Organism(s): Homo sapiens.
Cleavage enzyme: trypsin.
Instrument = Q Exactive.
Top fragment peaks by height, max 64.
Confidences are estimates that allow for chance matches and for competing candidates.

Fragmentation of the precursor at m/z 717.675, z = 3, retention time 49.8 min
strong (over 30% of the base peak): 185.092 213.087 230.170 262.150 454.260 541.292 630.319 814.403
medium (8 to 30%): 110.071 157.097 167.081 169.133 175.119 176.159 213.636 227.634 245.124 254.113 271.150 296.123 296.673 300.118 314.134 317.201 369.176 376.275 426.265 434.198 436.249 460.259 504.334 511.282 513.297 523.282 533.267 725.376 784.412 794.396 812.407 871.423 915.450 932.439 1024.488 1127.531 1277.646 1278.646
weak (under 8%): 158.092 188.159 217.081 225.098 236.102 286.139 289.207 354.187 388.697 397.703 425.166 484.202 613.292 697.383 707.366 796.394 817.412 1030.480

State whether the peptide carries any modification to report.
Yes, it carries a TMT 6/10/11-plex tag on the N-terminus.

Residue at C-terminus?
It is arginine (R).

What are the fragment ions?
175.119 = y1 +R, 262.150 = y2 +S, 434.198 = y4 +GD, 533.267 = y5 +V, 630.319 = y6 +P, 814.403 = y8 +PS, 915.450 = y9 +T, 1030.480 = y10 +D, 1127.531 = y11 +P, 317.201 = b1 +(tmt)-S, 454.260 = b2 +H, 227.634 = b2^2, 541.292 = b3 +S, 271.150 = b3^2, 725.376 = b5 +PS, 812.407 = b6 +S, 1024.488 = b8 +PD, 158.092 = y1-NH3, 245.124 = y2-NH3, 613.292 = y6-NH3, 796.394 = y8-H2O, 436.249 = b2-H2O, 523.282 = b3-H2O, 707.366 = b5-H2O, 354.187 = b5-H2O^2, 794.396 = b6-H2O, 397.703 = b6-H2O^2, 289.207 = a1, 426.265 = a2, 513.297 = a3, 697.383 = a5, 784.412 = a6, 157.097 = int. VG, 167.081 = int. SP-H2O, 185.092 = int. SP, 213.087 = int. PD, 217.081 = int. DT, 225.098 = int. HS, 286.139 = int. TPS, 296.123 = int. PDT-H2O, 300.118 = int. SPD, 314.134 = int. PDT, 369.176 = int. PSSP, 425.166 = int. PDPD, 484.202 = int. PSSPD, 110.071 = H immonium, 230.170 = intact tag

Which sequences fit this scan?
1. (tmt)-SHSPSSPDPDTPSPVGDSR, very high, 99%

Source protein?
Stromal interaction molecule 1 (STIM1, Q13586), residues 616 to 634.